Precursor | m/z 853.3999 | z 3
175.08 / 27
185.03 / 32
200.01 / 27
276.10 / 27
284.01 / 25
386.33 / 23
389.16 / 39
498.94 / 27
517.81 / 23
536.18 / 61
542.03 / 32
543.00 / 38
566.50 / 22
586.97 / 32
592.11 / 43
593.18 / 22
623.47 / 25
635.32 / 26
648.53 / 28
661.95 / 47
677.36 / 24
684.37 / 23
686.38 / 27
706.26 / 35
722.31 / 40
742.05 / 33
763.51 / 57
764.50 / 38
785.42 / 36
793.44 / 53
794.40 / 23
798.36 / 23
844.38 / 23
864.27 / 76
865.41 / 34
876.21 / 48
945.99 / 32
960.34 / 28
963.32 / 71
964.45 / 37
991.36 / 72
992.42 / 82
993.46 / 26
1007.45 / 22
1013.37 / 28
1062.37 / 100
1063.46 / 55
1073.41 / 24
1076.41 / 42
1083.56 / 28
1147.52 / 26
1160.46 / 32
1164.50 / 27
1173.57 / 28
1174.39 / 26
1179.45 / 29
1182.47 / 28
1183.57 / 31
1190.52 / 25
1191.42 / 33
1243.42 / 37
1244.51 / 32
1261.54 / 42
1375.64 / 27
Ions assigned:
* 536.18 = y4
* 722.31 = y6 +VS
* 793.44 = y7 +A
* 864.27 = y8 +A
* 963.32 = y9 +V
* 1147.52 = y11 +AI
* 706.26 = b13++
* 798.36 = b15++ +AI
* 185.03 = b2-H2O
* 284.01 = b3-H2O
* 661.95 = b12-H2O++
* 175.08 = a2
* 742.05 = y14++ or b14++
* 1076.41 = y10 or b10
* 794.40 = y7 13C
* 865.41 = y8 13C
* 964.45 = y9 13C
Possible sequences:
* TTVATDENDETYAAIVAAVSEEMK (0.90)
PTMs: none
Formula: C107H172N26O44S
Theoretical neutral mass: 2557.1741 Da
Error: +1.5 ppm
Precursor neutral mass: 2557.178 Da
Stretches of unproven order: T1-A13, A14-I15, V19-S20, E21-K24

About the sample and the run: The analysed material came from Filifactor alocis. Experimental condition: material: cells; medium: fastidious anaerobe agar; time: 3 days; extract: tryptic digest (PreOmics iST). Digestion enzyme: trypsin. Fragmentation by HCD; spectra measured on Orbitrap Fusion. Fragment masses are of low resolution, good to about 0.5 m/z.